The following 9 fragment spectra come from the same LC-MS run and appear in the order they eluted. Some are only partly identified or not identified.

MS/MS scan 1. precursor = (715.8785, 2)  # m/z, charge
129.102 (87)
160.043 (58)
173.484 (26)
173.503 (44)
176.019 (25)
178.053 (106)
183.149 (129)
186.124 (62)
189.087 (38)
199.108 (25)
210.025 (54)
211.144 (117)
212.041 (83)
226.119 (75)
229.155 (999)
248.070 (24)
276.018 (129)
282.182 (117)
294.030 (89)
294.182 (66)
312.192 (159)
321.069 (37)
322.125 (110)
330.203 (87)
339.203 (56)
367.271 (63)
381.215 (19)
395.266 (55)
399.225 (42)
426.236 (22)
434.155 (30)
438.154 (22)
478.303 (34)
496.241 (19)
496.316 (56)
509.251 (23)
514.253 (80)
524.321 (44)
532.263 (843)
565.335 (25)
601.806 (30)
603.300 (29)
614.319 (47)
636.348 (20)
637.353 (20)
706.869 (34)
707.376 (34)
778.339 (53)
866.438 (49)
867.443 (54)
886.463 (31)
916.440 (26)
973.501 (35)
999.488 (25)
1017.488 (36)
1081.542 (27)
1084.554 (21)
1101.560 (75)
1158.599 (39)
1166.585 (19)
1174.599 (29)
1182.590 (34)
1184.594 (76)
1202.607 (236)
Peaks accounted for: y2 +PL (229.16) | y3 +T (330.20) | b2 +GK (186.12) | b5 +PQI (524.32) | b9 (886.46) | b10 +S (973.50) | b11 +Q (1101.56) | b12 +T (1202.61) | b12 2+ (601.81) | y2-H2O (211.14) | y3-H2O (312.19) | y6-H2O (614.32) | b12-H2O (1184.59) | precursor-H2O 2+ (706.87) | precursor-NH3 2+ (707.38) | PQI internal (339.20) | PQIS internal (426.24)
Candidate sequences:
- GKPQISTSSSQTPL: good
Formula: C60H103N17O23
Share of listed intensity explained: 41%
Protein's organism: Mus musculus
Precursor neutral mass: 1429.742 Da
Cleavage: one end was not made by the enzyme

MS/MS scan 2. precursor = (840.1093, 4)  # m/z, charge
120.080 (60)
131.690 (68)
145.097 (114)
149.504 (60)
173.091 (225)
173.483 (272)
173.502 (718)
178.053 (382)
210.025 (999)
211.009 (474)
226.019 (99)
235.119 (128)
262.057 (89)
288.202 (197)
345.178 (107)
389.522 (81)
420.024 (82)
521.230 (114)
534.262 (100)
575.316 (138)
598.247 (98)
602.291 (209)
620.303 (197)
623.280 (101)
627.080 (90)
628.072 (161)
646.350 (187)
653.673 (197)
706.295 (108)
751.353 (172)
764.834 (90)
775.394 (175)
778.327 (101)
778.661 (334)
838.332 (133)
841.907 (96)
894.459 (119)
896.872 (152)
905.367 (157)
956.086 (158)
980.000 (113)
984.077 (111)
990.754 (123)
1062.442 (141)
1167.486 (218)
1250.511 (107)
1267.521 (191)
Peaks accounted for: y2 +LR (288.20) | y5 +SAE (575.32) | y6 +A (646.35) | y7 +E (775.39) | y13 2+ (706.30) | y16 2+ +HDE (896.87) | y16 3+ (598.25) | y21 3+ (778.33) | y26 3+ (956.09) | y29 3+ +MST (1062.44) | b2 +TA (173.09) | a2 (145.10) | PHVAE internal (534.26)
Candidate sequences:
- TAMSTPHVAEPAENEHDEQDENGAEASAELR and a sodium ion in place of a proton (+21.982 Da), position not fixed by the fragments: tentative
Precursor neutral mass: 3356.408 Da

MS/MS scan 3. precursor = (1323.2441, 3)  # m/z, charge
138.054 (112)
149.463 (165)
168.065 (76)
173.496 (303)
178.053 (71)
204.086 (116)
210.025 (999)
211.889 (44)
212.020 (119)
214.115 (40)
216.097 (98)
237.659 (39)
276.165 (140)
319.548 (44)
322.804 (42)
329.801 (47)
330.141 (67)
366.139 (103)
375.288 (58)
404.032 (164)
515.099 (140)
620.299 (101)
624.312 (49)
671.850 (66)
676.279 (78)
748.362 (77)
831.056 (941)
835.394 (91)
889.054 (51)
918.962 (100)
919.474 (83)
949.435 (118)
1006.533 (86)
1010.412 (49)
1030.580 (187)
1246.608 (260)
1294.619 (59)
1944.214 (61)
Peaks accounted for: y2 +TR (276.17) | y5 +TQD (620.30) | y6 +Q (748.36) | y7 +S (835.39) | y8 +N (949.44) | y11 +PSI (1246.61) | b2 +SQ (216.10) | b3 +N (330.14) | b6 +TNM (676.28) | b19-NH3 2+ (1010.41)
Candidate sequences:
- SQNTNMSDSGC(cam)RDPVGDSQNVLENDPSINSQTQDTR isolated at M+1: good
Formula: C153H248N52O68S2
Share of listed intensity explained: 20%
Protein's organism: Mus musculus
Precursor neutral mass: 3966.710 Da (M+1 peak)

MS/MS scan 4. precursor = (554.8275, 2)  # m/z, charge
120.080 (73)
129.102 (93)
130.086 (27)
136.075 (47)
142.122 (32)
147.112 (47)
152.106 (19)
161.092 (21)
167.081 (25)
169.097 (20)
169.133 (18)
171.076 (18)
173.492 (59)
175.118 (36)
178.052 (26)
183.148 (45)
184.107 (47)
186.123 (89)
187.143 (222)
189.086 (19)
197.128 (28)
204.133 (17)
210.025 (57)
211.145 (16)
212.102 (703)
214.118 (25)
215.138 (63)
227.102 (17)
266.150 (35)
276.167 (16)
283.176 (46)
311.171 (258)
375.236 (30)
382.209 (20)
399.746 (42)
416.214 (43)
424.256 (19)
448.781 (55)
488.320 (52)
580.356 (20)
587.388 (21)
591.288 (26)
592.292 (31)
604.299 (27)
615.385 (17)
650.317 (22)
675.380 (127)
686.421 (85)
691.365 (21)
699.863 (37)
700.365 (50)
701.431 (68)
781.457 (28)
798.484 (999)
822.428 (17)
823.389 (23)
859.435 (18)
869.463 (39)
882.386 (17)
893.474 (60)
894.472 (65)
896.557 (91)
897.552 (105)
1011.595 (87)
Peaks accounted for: y1 +R (175.12) | y2 +T (276.17) | y3 +V (375.24) | y4 +I (488.32) | y5 +V (587.39) | y6 +N (701.43) | y7 +P (798.48) | y7 2+ (399.75) | y8 +V (897.55) | y9 +N (1011.60) | b2 +PN (212.10) | b3 +V (311.17) | y7-NH3 (781.46) | a2 (184.11) | a3 (283.18) | VP-CO internal (169.13) | NV-CO internal (186.12) | VP internal (197.13) | NV internal (214.12) | PNVI internal (424.26)
Candidate sequences:
- PNVPNVIVTR: firm
Formula: C49H85N15O14
Share of listed intensity explained: 59%
Protein's organism: Mus musculus
Precursor neutral mass: 1107.640 Da
Cleavage: one end was not made by the enzyme

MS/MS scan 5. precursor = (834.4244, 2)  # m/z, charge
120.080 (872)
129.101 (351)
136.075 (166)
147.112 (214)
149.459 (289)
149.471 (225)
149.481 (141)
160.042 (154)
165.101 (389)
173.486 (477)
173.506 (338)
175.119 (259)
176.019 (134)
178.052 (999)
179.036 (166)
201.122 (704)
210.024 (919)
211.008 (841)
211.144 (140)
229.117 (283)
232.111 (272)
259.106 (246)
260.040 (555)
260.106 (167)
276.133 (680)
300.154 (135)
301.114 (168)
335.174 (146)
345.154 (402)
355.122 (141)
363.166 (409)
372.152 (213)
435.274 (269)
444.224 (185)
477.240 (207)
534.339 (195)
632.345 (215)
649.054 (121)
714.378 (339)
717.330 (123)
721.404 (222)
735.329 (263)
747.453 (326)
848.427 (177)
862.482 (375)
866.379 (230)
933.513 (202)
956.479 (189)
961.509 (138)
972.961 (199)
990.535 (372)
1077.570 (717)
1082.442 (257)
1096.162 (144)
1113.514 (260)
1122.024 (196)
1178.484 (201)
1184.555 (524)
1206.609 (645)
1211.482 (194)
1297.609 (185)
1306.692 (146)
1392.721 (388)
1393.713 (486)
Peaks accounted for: y1 +R (175.12) | y3 +FI (435.27) | y4 +V (534.34) | y6 +NV (747.45) | y7 +N(deam) (862.48) | y8 +A (933.51) | y9 +G (990.54) | y10 +S (1077.57) | y11 +E (1206.61) | y13 +SV (1392.72) | b2 +FQ (276.13) | b3 +S (363.17) | b7 (735.33) | b2-NH3 (259.11) | b3-H2O (345.15) | b4-H2O (444.22) | a3 (335.17) | AN(deam)N internal (301.11) | imm. F (120.08) | y13 iso1 (1393.71)
Candidate sequences:
- FQSVESGAN(deam)NVVFIR: good
Formula: C74H114N20O24
Share of listed intensity explained: 37%
Protein's organism: Mus musculus
Precursor neutral mass: 1666.834 Da

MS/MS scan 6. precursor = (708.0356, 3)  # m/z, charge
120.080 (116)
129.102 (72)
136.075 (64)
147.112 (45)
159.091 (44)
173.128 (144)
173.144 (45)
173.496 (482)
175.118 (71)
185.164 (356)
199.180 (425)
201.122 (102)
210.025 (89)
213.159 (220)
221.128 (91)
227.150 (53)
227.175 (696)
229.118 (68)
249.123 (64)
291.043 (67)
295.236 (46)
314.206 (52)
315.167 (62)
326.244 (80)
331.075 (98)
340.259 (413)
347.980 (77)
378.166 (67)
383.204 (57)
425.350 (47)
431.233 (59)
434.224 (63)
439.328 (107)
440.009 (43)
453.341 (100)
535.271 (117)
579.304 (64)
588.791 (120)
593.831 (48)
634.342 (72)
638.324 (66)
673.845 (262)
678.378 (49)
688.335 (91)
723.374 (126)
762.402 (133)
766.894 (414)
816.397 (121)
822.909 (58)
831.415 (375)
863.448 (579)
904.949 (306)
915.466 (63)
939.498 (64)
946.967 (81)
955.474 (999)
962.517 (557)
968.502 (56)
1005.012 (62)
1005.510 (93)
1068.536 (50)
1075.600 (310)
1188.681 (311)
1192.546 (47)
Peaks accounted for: none
Candidate sequences: unassigned
Precursor neutral mass: 2121.085 Da

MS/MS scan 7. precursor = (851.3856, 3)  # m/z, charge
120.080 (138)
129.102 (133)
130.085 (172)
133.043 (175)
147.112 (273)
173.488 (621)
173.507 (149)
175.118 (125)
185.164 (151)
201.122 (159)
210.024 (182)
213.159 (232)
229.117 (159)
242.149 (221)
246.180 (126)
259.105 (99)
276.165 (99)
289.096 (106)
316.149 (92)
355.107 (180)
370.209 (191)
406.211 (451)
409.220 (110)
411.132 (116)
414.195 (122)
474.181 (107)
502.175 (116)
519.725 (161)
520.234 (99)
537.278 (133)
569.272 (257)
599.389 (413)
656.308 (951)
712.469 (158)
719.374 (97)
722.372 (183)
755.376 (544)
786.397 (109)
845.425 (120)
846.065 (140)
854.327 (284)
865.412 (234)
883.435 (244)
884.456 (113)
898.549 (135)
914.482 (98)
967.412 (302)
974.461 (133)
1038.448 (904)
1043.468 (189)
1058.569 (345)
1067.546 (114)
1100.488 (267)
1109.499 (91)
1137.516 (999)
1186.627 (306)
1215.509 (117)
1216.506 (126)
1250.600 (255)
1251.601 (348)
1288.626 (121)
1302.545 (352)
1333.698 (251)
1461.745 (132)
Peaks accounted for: y1 +K (147.11) | y2 +V (246.18) | y3 +C(cam) (406.21) | y4 +Y (569.27) | y5 +S (656.31) | y6 +V (755.38) | y7 +Q (883.44) | y8 +C(cam) (1043.47) | y9 +G (1100.49) | y10 +D (1215.51) | y11 +S (1302.55) | b4 (355.11) | b5 +F (502.18) | b8 +SQH (854.33) | b9 +L (967.41) | b10 +A (1038.45) | b10 2+ (519.73) | b11 +V (1137.52) | b12 +I (1250.60) | y1-H2O (129.10) | y1-NH3 (130.09) | a5 (474.18) | VI-CO internal (185.16) | IS internal (201.12) | VI internal (213.16) | C(cam)Q internal (289.10) | ISD internal (316.15) | SYC(cam) internal (411.13) | imm. F (120.08) | imm. C(cam) (133.04) | y10 iso1 (1216.51) | b12 iso1 (1251.60)
Candidate sequences:
- C(pyrocam)PGGFSQHLAVISDGC(cam)QVSYC(cam)VK: fair
Precursor neutral mass: 2551.135 Da

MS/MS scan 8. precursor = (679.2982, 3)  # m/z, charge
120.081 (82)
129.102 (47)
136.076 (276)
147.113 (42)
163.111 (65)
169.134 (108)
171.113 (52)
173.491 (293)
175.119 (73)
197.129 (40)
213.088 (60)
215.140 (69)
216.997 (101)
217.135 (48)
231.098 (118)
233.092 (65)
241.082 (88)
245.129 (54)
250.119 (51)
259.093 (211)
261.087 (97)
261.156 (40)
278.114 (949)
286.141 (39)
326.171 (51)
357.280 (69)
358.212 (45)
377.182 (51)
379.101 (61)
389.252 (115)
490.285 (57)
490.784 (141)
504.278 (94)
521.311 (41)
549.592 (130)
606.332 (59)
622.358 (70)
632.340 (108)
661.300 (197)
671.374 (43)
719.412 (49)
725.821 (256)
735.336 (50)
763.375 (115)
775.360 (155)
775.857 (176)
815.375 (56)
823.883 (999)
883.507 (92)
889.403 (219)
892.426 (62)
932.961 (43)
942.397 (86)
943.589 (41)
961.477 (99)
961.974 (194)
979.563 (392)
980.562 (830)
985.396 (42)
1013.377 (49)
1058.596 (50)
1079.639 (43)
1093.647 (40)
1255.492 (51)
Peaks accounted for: y1 +R (175.12) | y3 +IT (389.25) | y4 +D (504.28) | y5 +Q (632.34) | y6 +M (763.38) | y10 2+ (661.30) | y11 2+ +E (725.82) | y12 2+ +V (775.36) | y13 2+ +P (823.88) | y13 3+ (549.59) | y14 2+ +M (889.40) | b2 +EE (259.09) | y13-NH3 2+ (815.38) | b2-H2O (241.08) | b10-H2O (1255.49) | a2 (231.10) | PVE internal (326.17) | imm. Y (136.08) | y12 2+ iso1 (775.86)
Candidate sequences:
- EEMPVEYMLEMQDITR with a sodium ion in place of a proton (+21.982 Da) (unlocalised): good
Protein's organism: Mus musculus
Precursor neutral mass: 2034.873 Da

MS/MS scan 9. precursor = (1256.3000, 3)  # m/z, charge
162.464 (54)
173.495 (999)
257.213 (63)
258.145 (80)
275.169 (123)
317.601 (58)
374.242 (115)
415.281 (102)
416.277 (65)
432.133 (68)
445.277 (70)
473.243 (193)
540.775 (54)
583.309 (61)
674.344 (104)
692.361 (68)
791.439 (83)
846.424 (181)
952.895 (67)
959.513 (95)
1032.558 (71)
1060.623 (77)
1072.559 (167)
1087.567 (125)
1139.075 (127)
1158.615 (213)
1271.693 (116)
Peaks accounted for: y2 +QK (275.17) | y3 +V (374.24) | y4 +A (445.28) | y8 (846.42) | y9 +I (959.51) | y10 +Q (1087.57) | y11 +A (1158.62) | y12 +L (1271.69) | b6 (692.36) | b7 +V (791.44) | b10 +GAI (1032.56) | y2-NH3 (258.15) | b6-H2O (674.34)
Candidate sequences:
- SLVQTYVGAISN(deam)GSLPC(cam)M(ox)ESAVLTLAQIENSAAVQK: good
Formula: C161H268N42O57S2
Share of listed intensity explained: 40%
Protein's organism: Mus musculus
Precursor neutral mass: 3765.878 Da

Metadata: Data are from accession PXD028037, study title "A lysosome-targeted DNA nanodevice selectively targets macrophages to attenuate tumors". The sample material stems from Mus musculus. Protease for the digest: trypsin. Fragmentation was carried out by HCD, with Orbitrap Fusion Lumos as the instrument.